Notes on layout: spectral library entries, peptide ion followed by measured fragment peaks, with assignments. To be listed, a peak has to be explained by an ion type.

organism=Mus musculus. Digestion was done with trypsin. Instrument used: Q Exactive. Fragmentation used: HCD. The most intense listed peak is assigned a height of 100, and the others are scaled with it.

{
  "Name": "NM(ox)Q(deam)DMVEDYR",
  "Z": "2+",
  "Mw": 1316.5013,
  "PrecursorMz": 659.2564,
  "x": [136.075, 158.092, 175.118, 198.086, 245.058, 262.084, 321.154, 327.129, 338.181, 392.109, 453.208, 489.127, 506.153, 582.249, 681.318, 812.357, 927.383, 1038.414, 1056.427],
  "h": [4, 4, 11, 10, 8, 25, 5, 4, 100, 4, 12, 5, 6, 24, 20, 28, 29, 6, 30],
  "assignment": ["immonium Y", "y1-NH3", "y1", "b2-CH4SO", "b2-NH3", "b2", "y2-NH3", "b3-CH4SO", "y2", "int(M(ox)Q(deam)D)", "y3", "b4-NH3", "b4", "y4", "y5", "y6", "y7", "y8-H2O", "y8"]
}
How sure: 99%